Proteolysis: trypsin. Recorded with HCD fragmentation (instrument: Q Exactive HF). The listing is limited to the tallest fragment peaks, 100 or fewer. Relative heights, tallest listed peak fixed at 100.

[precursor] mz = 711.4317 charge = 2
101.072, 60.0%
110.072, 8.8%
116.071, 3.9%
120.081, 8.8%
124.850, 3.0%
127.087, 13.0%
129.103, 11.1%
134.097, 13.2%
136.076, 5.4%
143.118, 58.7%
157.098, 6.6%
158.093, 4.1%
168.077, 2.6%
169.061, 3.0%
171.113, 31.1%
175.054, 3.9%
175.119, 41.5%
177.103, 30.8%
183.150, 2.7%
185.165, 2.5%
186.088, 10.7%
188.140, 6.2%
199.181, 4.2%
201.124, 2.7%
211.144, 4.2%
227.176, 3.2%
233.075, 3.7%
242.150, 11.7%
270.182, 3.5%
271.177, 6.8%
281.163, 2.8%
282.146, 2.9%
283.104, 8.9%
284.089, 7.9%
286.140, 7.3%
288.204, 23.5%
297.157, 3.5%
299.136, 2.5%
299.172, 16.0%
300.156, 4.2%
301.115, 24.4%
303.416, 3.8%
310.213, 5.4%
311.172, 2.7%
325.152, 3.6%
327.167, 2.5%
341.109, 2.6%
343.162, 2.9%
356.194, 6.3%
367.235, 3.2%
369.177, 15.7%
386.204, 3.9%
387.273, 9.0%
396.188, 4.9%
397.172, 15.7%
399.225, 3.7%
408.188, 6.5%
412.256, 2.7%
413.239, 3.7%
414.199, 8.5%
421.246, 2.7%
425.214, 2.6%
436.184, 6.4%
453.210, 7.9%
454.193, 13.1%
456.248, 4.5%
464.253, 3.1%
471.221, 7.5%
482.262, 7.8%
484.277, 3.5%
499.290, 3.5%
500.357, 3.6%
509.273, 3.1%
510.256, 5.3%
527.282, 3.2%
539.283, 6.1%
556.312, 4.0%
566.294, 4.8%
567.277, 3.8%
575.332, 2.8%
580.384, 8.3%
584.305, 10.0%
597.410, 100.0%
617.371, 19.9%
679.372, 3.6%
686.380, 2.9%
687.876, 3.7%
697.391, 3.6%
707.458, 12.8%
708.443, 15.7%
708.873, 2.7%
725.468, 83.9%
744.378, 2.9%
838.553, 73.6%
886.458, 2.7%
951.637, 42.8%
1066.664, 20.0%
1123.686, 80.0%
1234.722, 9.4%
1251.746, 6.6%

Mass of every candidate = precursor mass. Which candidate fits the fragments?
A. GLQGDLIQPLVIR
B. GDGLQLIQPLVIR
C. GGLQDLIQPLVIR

Candidate A: GLQGDLIQPLVIR. b and y ions matched in the spectrum: 17 for A, 12 for B and 13 for C.

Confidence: 0.99
Fragment assignments: y1 (175.12); y2 (288.20); y3 (387.27); y4 (500.36); y5 (597.41); y6 (725.47); y7 (838.55); y8 (951.64); y9 (1066.66); y10 (1123.69); y11 (1251.75); b2 (171.11); b3 (299.17); b4 (356.19); b5 (471.22); b6 (584.31); b7 (697.39); y1-17 (158.09); y5-17 (580.38); y6-17 (708.44); y11-17 (1234.72); y11-18^2+ (617.37); b3-18 (281.16); b3-17 (282.15); b5-18 (453.21); b5-17 (454.19); b6-18 (566.29); b6-17 (567.28); b7-18 (679.37); a2 (143.12); a3 (271.18); a6 (556.31); internal-PL-28 (183.15); internal-QG (186.09); internal-LI-28 (199.18); internal-PL (211.14); internal-LI (227.18); internal-LQ (242.15); internal-GDL (286.14); internal-QGD (301.12); internal-PLV (310.21); internal-GDLI (399.23); internal-LQGD (414.20); immonium Q (101.07)